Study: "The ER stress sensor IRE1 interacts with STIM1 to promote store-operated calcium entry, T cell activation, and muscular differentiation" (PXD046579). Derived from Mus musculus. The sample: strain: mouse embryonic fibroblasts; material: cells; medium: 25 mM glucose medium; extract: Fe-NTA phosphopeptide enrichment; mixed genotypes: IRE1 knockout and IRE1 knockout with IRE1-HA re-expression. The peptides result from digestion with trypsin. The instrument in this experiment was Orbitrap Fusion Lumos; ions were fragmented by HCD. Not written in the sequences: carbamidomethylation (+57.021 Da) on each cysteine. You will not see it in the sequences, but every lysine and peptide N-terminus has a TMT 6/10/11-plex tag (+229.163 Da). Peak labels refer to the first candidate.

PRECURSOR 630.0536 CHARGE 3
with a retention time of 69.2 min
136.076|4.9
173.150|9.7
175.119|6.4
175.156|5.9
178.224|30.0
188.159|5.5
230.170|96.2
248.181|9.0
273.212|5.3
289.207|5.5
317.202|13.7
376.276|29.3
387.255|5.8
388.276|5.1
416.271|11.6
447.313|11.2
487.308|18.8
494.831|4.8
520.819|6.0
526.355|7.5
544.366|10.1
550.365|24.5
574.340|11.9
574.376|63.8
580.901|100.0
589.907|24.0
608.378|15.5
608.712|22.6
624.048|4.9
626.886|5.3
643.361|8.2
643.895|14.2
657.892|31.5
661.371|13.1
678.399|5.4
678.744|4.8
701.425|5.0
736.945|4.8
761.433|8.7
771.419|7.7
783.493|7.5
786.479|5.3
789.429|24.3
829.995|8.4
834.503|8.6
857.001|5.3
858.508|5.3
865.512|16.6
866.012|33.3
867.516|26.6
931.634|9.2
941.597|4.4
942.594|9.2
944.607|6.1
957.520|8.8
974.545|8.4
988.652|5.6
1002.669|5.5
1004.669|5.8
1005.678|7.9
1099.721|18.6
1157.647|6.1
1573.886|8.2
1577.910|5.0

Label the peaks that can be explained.
230.170 tag ion, 289.207 a1, 317.202 b1, 376.276 y1, 388.276 a2, 416.271 b2, 487.308 b3, 526.355 internal PAK, 550.365 y6^2, 574.340 b4, 574.376 y3, 624.048 p-H2O^3, 643.361 b5-H2O, 657.892 b9^2, 661.371 b5, 701.425 y9^2, 736.945 y10^2, 761.433 a6, 771.419 b6-H2O, 786.479 y11^2, 789.429 b6, 931.634 y4, 957.520 b8, 1002.669 y5, 1099.721 y6

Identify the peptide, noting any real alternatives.
SVASSQPAKPTK 99%

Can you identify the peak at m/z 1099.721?
It is y6 at m/z 1099.721: the last 6 residues (PAKPTK), charge 1+.